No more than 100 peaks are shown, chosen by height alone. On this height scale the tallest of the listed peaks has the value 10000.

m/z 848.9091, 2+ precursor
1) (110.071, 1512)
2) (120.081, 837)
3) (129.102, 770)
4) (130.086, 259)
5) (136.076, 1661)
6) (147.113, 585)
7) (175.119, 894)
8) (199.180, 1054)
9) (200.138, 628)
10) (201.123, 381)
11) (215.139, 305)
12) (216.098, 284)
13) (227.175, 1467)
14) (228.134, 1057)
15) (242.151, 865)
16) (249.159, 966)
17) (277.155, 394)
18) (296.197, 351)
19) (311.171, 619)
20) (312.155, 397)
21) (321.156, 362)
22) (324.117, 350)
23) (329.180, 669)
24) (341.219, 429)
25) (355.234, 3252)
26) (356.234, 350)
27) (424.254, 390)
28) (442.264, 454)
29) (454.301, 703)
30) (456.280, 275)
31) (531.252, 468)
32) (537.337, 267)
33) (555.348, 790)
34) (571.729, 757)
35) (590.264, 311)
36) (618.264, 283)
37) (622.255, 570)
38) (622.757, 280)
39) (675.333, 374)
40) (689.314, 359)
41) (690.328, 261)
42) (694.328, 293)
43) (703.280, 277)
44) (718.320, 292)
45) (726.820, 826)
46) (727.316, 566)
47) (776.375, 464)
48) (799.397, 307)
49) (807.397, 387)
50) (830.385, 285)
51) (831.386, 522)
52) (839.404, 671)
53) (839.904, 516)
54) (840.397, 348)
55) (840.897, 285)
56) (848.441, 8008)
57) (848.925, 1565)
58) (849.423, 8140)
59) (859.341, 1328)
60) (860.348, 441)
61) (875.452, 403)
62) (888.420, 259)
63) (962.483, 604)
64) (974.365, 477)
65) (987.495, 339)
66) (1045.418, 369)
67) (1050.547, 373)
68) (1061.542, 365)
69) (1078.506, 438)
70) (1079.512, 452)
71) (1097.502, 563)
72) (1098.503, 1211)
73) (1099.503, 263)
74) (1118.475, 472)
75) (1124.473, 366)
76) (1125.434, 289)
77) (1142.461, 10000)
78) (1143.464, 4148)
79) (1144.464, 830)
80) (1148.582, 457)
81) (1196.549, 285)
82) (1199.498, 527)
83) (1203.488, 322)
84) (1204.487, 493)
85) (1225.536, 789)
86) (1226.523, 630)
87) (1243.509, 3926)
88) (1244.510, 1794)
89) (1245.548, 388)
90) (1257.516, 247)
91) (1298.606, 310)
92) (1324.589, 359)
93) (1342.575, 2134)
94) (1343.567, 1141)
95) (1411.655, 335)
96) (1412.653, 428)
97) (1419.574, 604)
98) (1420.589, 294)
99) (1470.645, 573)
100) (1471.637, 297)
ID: LLQVTPADSGEYVC(mmts)R - firm
Mods: methylthio (MMTS) blocking on C14
Chemical formula: C72H117N19O24S2
Monoisotopic mass: 1695.7960 Da
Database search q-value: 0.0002
Source protein: Heparan sulfate proteoglycan 2 (Hspg2, F1LTJ5)
Residues: 2506-2520
Measured neutral mass: 1695.804 Da
Stretches of unproven order: S9-V13
Interpreted peaks: 136.076 is imm Y; 175.119 is y1; 199.180 is a2; 200.138 is internal-QV-CO; 201.123 is internal-VT; 227.175 is b2; 228.134 is internal-QV; 242.151 is internal-LQ; 311.171 is internal-QVT-H2O; 324.117 is y2; 329.180 is internal-QVT; 341.219 is internal-LQV; 355.234 is b3; 356.234 is b3 isotope; 442.264 is internal-LQVT; 454.301 is b4; 537.337 is b5-H2O; 555.348 is b5; 571.729 is y10 2+; 622.255 is y11 2+; 622.757 is y11 2+ isotope; 726.820 is y13-H2O 2+; 727.316 is y13-H2O 2+ isotope; 859.341 is y7; 860.348 is y7 isotope; 974.365 is y8; 1045.418 is y9; 1125.434 is y10-NH3; 1142.461 is y10; 1143.464 is y10 isotope; 1144.464 is y10 2nd isotope; 1243.509 is y11; 1244.510 is y11 isotope; 1342.575 is y12; 1470.645 is y13; 1471.637 is y13 isotope

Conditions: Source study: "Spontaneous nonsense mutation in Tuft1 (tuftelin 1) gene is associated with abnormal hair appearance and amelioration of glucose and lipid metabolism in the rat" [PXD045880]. The sample analysed here came from Rattus norvegicus. Sample details: strain: BXH6 recombinant inbred; material: liver; genotype: wild type. Proteolysis was carried out with trypsin. Acquisition details: instrument Orbitrap Exploris 480, fragmentation HCD.